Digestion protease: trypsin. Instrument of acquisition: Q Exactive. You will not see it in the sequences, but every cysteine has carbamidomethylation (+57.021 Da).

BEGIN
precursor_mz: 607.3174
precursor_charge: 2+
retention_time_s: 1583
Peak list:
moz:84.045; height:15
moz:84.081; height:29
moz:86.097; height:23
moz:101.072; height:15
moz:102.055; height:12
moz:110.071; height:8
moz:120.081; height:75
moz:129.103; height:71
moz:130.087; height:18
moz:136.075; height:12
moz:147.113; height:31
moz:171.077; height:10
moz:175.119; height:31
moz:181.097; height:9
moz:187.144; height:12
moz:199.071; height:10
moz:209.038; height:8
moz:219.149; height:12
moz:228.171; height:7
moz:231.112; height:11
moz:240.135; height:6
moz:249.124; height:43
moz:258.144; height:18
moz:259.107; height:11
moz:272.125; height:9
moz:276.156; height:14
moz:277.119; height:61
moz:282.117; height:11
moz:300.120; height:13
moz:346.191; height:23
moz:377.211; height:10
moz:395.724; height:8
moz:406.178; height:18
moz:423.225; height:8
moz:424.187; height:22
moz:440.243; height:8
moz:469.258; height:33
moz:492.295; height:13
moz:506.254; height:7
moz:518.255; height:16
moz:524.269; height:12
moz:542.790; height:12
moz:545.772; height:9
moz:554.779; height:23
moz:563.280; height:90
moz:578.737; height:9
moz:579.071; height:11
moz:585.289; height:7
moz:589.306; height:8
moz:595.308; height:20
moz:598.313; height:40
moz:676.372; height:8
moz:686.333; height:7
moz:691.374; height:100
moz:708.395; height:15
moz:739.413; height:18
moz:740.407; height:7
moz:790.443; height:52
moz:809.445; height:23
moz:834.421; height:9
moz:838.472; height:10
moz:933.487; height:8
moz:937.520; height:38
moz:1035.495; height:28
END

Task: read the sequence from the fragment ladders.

The precursor, m/z 607.3174 with charge state 2+, has neutral mass 1212.620 Da.

In the y series, reading runs from the C-terminus and begins at water plus a proton (19.018):
y1 175.119: +156.101 = R
y3 377.211: +202.092 = a gap that may be A + M, or T + T (this step gives no order)
y4 506.254: +129.043 = E
y5 563.280: +57.026 = G
y6 691.374: +128.094 = K
y7 790.443: +99.069 = V
y8 937.520: +147.077 = F
Difference between MH+ and the last y ion: 276.11 = a gap that may be E + F (this step gives no order)

The b ladder begins at 1.007 (a proton) and is read from the N-terminus:
b2 277.119: +276.112 = a gap that may be E + F (this step gives no order)
b3 424.187: +147.068 = F

These steps get as far as <276.112>FVKGE<202.092>R, leaving the gaps open.

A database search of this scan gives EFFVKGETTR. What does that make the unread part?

EF weighs 276.111, for the gap of 276.112.
TT weighs 202.095, for the gap of 202.092.
Calculated mass 1212.614 Da; observed 1212.620 Da.

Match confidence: 99%
Assigned peaks: 84.045 -> immonium E-H2O, 84.081 -> immonium K-NH3, 102.055 -> a1, 120.081 -> immonium F, 175.119 -> y1, 228.171 -> int(VK), 249.124 -> a2, 259.107 -> b2-H2O, 277.119 -> b2, 346.191 -> y6++, 377.211 -> y3, 395.724 -> y7++, 406.178 -> b3-H2O, 424.187 -> b3, 469.258 -> y8++, 506.254 -> y4, 542.790 -> y9++, 563.280 -> y5, 598.313 -> precursor-H2O++, 691.374 -> y6, 790.443 -> y7, 937.520 -> y8